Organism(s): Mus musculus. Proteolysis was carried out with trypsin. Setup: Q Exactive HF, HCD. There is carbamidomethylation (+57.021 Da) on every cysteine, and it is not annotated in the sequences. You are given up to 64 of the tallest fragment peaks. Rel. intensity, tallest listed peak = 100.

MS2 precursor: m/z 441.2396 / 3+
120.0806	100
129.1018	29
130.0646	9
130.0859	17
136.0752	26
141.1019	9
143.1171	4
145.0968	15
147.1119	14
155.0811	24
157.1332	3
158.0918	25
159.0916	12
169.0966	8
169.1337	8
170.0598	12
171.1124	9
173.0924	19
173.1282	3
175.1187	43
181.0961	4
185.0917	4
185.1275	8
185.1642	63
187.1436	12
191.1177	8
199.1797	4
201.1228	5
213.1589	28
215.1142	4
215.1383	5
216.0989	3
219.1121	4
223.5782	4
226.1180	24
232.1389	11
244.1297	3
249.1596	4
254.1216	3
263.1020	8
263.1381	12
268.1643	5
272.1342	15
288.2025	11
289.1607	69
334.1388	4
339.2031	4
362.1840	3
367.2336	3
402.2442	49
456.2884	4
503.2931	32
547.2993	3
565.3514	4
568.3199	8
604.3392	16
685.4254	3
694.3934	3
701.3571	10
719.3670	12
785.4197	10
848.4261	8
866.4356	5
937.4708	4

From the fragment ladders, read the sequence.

For precursor m/z 441.2396 and charge 3+: neutral mass 1320.697 Da.

Starting from water plus a proton (19.018), the y series reads from the C-terminus:
y1 175.1187: +156.1009 = R
y2 232.1389: +57.0202 = G
y3 289.1607: +57.0218 = G
y4 402.2442: +113.0835 = L/I
y5 503.2931: +101.0489 = T
y6 604.3392: +101.0461 = T
y7 719.3670: +115.0278 = D
y8 866.4356: +147.0686 = F
y9 937.4708: +71.0352 = A
Going from the last y ion to the whole peptide (MH+): 384.23 = unidentified residues

Together the steps give [384.23 Da]AFDTTLGGR, with each open stretch written as its mass. Mass does not tell L from I, so L stands for either.

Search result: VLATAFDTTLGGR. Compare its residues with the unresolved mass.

384.23: VLAT, 384.237 by calculation
The peptide's calculated mass is 1320.704 Da.

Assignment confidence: high, 99%
Peaks accounted for: 175.1187 y1; 232.1389 y2; 289.1607 y3; 402.2442 y4; 503.2931 y5; 604.3392 y6; 719.3670 y7; 866.4356 y8; 937.4708 y9; 213.1589 b2; 158.0918 y1-17; 215.1142 y2-17; 272.1342 y3-17; 701.3571 y7-18; 848.4261 y8-18; 367.2336 b4-18; 185.1642 a2; 143.1171 LG-28 internal; 145.0968 AT-28 internal; 155.0811 AT-18 internal; 157.1332 LA-28 internal; 171.1124 LG internal; 173.0924 AT internal; 185.1275 LA internal; 187.1436 TL-28 internal; 191.1177 AF-28 internal; 215.1383 TL internal; 219.1121 AF internal; 226.1180 ATA-18 internal; 244.1297 ATA internal; 263.1020 FD internal; 334.1388 AFD internal; 120.0806 immonium F